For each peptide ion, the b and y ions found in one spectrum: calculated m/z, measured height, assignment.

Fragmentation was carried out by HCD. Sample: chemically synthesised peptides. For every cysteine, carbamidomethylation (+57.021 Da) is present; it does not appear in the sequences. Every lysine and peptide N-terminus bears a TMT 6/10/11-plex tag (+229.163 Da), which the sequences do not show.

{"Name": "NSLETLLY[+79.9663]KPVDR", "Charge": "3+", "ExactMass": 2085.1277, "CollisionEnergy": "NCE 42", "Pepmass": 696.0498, "mz_array": [175.119, 290.146, 344.213, 389.214, 422.266, 431.245, 486.267, 543.781, 544.329, 600.323, 656.865, 673.372, 707.389, 774.419, 800.941, 843.525, 887.504, 956.515, 1000.588, 1086.555, 1243.617], "intensity_array": [1.000, 0.220, 0.220, 0.030, 0.040, 0.280, 0.350, 0.020, 0.250, 0.060, 0.030, 0.340, 0.030, 0.290, 0.050, 0.050, 0.160, 0.050, 0.090, 0.030, 0.030], "annotation": ["y1", "y2", "b1", "y3", "y5++", "b2", "y4", "y6++", "b3", "y7++", "y8++", "b4", "y9++", "b5", "b9++", "y5", "b6", "b12++", "b7", "y6", "b8"]}

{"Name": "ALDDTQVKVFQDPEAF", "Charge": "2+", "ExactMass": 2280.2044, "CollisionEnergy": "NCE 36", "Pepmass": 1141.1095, "mz_array": [166.086, 301.207, 414.291, 463.219, 529.318, 578.246, 644.345, 665.393, 714.927, 745.393, 788.461, 852.490, 873.452, 910.004, 958.530, 972.520, 1023.051, 1058.570, 1309.699, 1329.778, 1408.767, 1428.846, 1575.915, 1819.000], "intensity_array": [0.020, 0.150, 0.080, 0.070, 0.210, 0.010, 0.260, 0.290, 0.210, 0.040, 0.150, 0.140, 0.130, 1.000, 0.020, 0.110, 0.090, 0.050, 0.030, 0.070, 0.010, 0.040, 0.010, 0.010], "annotation": ["y1", "b1", "b2", "y4", "b3", "y5", "b4", "b8++", "b9++", "b5", "b10++", "b11++", "b6", "b12++", "b13++", "b7", "b14++", "b15++", "y9", "b8", "y10", "b9", "b10", "b12"]}

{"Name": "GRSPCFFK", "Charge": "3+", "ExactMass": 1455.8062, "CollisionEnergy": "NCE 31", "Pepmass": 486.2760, "mz_array": [222.150, 262.176, 265.666, 314.192, 335.710, 376.276, 394.208, 443.293, 467.742, 507.768, 523.344, 530.325, 541.276, 627.378, 670.413, 830.443, 927.496, 934.477, 1014.528, 1081.545], "intensity_array": [0.220, 0.070, 0.270, 0.290, 0.050, 0.720, 0.130, 0.030, 0.110, 0.040, 1.000, 0.030, 0.100, 0.030, 0.640, 0.130, 0.290, 0.040, 0.070, 0.050], "annotation": ["b2++", "y2++", "b3++", "b4++", "y3++", "y1", "b5++", "b2", "b6++", "y6++", "y2", "b3", "b7++", "b4", "y3", "y4", "y5", "b6", "y6", "b7"]}

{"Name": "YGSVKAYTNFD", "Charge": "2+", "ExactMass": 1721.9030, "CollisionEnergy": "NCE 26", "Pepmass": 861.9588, "mz_array": [281.113, 393.234, 395.156, 450.255, 496.204, 497.310, 532.829, 537.287, 614.361, 636.355, 659.267, 664.884, 721.906, 730.304, 795.440, 993.613, 1064.651, 1087.562, 1227.714, 1328.761, 1330.684], "intensity_array": [0.040, 0.220, 0.020, 0.050, 0.020, 0.190, 0.230, 0.060, 0.470, 0.080, 0.020, 0.400, 0.770, 0.020, 1.000, 0.050, 0.030, 0.060, 0.030, 0.020, 0.060], "annotation": ["y2", "b1", "y3", "b2", "y4", "b5++", "b6++", "b3", "b7++", "b4", "y5", "b8++", "b9++", "y6", "b10++", "b5", "b6", "y7", "b7", "b8", "y10"]}

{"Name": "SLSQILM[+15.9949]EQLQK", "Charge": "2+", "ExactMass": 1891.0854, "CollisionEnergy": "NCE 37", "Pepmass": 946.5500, "mz_array": [317.202, 376.276, 430.286, 504.334, 517.318, 617.418, 645.377, 745.477, 758.461, 871.545, 874.520, 1018.580, 1021.555, 1134.639, 1147.623, 1247.723, 1275.682, 1375.782, 1388.766, 1462.814, 1516.824, 1575.898], "intensity_array": [0.470, 0.670, 0.410, 0.490, 0.400, 0.410, 1.000, 0.320, 0.820, 0.900, 0.300, 0.070, 0.060, 0.080, 0.060, 0.040, 0.070, 0.020, 0.030, 0.030, 0.020, 0.010], "annotation": ["b1", "y1", "b2", "y2", "b3", "y3", "b4", "y4", "b5", "b6", "y5", "b7", "y6", "y7", "b8", "y8", "b9", "y9", "b10", "y10", "b11", "y11"]}

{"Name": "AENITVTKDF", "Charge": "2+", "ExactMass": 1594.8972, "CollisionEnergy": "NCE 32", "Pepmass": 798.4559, "mz_array": [301.207, 430.250, 544.293, 638.371, 657.377, 658.403, 715.916, 739.419, 758.425, 838.487, 857.493, 939.535, 958.541, 1052.619, 1166.662, 1295.704], "intensity_array": [0.220, 0.290, 0.370, 0.150, 0.340, 0.330, 1.000, 0.360, 0.290, 0.180, 0.250, 0.430, 0.140, 0.120, 0.230, 0.180], "annotation": ["b1", "b2", "b3", "y3", "b4", "b8++", "b9++", "y4", "b5", "y5", "b6", "y6", "b7", "y7", "y8", "y9"]}

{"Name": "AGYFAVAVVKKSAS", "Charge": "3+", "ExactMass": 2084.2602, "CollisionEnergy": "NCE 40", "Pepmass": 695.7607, "mz_array": [120.081, 301.207, 358.229, 489.821, 521.292, 539.355, 588.889, 621.377, 624.408, 668.361, 673.942, 709.461, 732.953, 739.398, 782.995, 838.466, 864.527, 893.037, 909.503, 978.635, 1008.572, 1077.703, 1107.640, 1176.772, 1247.809, 1346.877, 1417.914, 1564.983], "intensity_array": [0.230, 0.570, 0.460, 0.140, 0.750, 0.210, 0.140, 0.410, 0.230, 0.740, 0.160, 0.160, 0.220, 1.000, 0.160, 0.490, 0.050, 0.100, 0.460, 0.260, 0.250, 0.210, 0.120, 0.100, 0.190, 0.070, 0.040, 0.020], "annotation": ["immonium F", "b1", "b2", "y5++", "b3", "y6++", "y7++", "y4", "y8++", "b4", "y9++", "y10++", "b10++", "b5", "y11++", "b6", "y12++", "y13++", "b7", "y5", "b8", "y6", "b9", "y7", "y8", "y9", "y10", "y11"]}

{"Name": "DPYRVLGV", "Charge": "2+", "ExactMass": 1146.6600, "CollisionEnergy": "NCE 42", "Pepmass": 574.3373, "mz_array": [118.086, 175.108, 288.192, 345.197, 381.211, 430.745, 442.250, 487.287, 515.798, 543.361, 605.313, 706.425, 803.477], "intensity_array": [0.040, 0.090, 0.020, 0.870, 0.260, 0.040, 0.200, 0.030, 0.020, 0.030, 0.130, 0.020, 1.000], "annotation": ["y1", "y2", "y3", "b1", "b4++", "b5++", "b2", "b6++", "b7++", "y5", "b3", "y6", "y7"]}

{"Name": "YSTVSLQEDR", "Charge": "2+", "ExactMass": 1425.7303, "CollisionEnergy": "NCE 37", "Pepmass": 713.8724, "mz_array": [175.119, 290.146, 393.234, 419.188, 480.266, 547.247, 581.313, 660.331, 680.382, 747.363, 767.414, 846.432, 880.498, 947.479, 1008.556, 1034.511, 1137.599, 1252.626], "intensity_array": [1.000, 0.440, 0.290, 0.050, 0.170, 0.070, 0.390, 0.060, 0.350, 0.170, 0.530, 0.120, 0.160, 0.130, 0.160, 0.440, 0.090, 0.250], "annotation": ["y1", "y2", "b1", "y3", "b2", "y4", "b3", "y5", "b4", "y6", "b5", "y7", "b6", "y8", "b7", "y9", "b8", "b9"]}

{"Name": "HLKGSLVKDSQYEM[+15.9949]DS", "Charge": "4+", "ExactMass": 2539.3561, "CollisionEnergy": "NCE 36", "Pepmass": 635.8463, "mz_array": [106.050, 221.077, 365.574, 367.229, 368.112, 419.289, 447.800, 480.313, 491.316, 517.683, 547.858, 556.025, 585.036, 597.392, 627.722, 682.077, 725.091, 774.103, 812.445, 833.535, 941.080], "intensity_array": [0.082, 0.155, 0.021, 0.031, 0.103, 0.041, 0.021, 0.031, 0.041, 0.196, 0.082, 0.433, 0.247, 0.031, 1.000, 0.567, 0.928, 0.093, 0.052, 0.031, 0.031], "annotation": ["y1", "y2", "b6+++", "b1", "y3", "b3++", "b4++", "b2", "b5++", "b8+++", "b6++", "b9+++", "b10+++", "b7++", "b11+++", "b12+++", "b13+++", "b14+++", "b15+++", "b9++", "b11++"]}

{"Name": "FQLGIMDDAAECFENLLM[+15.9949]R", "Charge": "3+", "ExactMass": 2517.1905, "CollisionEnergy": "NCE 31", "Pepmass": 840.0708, "mz_array": [175.119, 322.154, 435.238, 505.297, 548.323, 618.381, 662.365, 675.403, 788.487, 791.408, 919.527, 938.476, 1098.507, 1149.581, 1220.618, 1227.550, 1291.655, 1298.587, 1420.698], "intensity_array": [0.180, 0.160, 0.210, 0.160, 0.120, 0.170, 0.180, 0.440, 1.000, 0.240, 0.150, 0.260, 0.210, 0.250, 0.290, 0.190, 0.120, 0.100, 0.170], "annotation": ["y1", "y2", "y3", "b2", "y4", "b3", "y5", "b4", "b5", "y6", "b6", "y7", "y8", "b8", "b9", "y9", "b10", "y10", "b11"]}

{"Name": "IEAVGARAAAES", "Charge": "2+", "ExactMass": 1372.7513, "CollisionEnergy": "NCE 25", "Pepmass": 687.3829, "mz_array": [235.092, 306.130, 343.254, 463.785, 472.297, 499.303, 534.822, 543.334, 570.340, 604.305, 634.862, 642.402, 675.342, 699.424, 732.363, 770.461, 831.432, 902.469, 1031.512], "intensity_array": [0.020, 0.020, 0.310, 0.170, 0.220, 0.040, 0.090, 0.080, 0.120, 0.020, 1.000, 0.120, 0.010, 0.020, 0.090, 0.020, 0.040, 0.100, 0.130], "annotation": ["y2", "y3", "b1", "b7++", "b2", "b8++", "b9++", "b3", "b10++", "y6", "b11++", "b4", "y7", "b5", "y8", "b6", "y9", "y10", "y11"]}

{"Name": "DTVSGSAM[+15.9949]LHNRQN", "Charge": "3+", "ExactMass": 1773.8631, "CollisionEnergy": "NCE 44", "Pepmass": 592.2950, "mz_array": [133.061, 334.665, 345.197, 417.220, 446.245, 531.263, 545.313, 632.345, 668.322, 689.367, 776.399, 781.406, 847.436], "intensity_array": [0.270, 0.250, 0.620, 0.180, 1.000, 0.590, 0.700, 0.390, 0.450, 0.550, 0.740, 0.190, 0.490], "annotation": ["y1", "y5++", "b1", "y3", "b2", "y4", "b3", "b4", "y5", "b5", "b6", "y6", "b7"]}